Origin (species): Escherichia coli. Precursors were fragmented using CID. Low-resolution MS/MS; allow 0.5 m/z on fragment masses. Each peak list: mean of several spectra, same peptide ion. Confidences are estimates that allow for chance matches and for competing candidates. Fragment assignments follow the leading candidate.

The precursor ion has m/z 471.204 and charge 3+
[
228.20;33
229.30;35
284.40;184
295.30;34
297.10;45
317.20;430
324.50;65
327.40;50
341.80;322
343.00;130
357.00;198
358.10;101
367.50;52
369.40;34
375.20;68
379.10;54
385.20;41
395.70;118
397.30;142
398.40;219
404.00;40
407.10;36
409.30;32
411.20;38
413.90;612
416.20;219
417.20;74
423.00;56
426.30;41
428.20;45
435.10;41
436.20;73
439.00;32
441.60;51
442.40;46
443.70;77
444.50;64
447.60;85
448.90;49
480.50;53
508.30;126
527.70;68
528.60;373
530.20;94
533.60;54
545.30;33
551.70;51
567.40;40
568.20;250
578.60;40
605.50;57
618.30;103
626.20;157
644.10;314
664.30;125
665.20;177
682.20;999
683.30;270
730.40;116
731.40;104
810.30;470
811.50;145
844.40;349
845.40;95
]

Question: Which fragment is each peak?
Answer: 568.20 (y4) | 682.20 (y5) | 341.80 (y5++) | 398.40 (y6++) | 527.70 (y9++) | 530.20 (b5) | 730.40 (b7) | 844.40 (b8) | 436.20 (y3-NH3) | 664.30 (y5-H2O) | 665.20 (y5-NH3) | 413.90 (b8-H2O++) | 528.60 (b10-H2O++) | 683.30 (y5 isotope) | 845.40 (b8 isotope)

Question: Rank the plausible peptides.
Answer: VEEDGSINDDYR
Conf.: 99%
Also possible: none close

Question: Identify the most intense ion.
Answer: The signal at m/z 682.20 corresponds to y5, namely the last 5 residues (NDDYR), charge 1+.

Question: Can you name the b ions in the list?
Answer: b5, b7 and b8.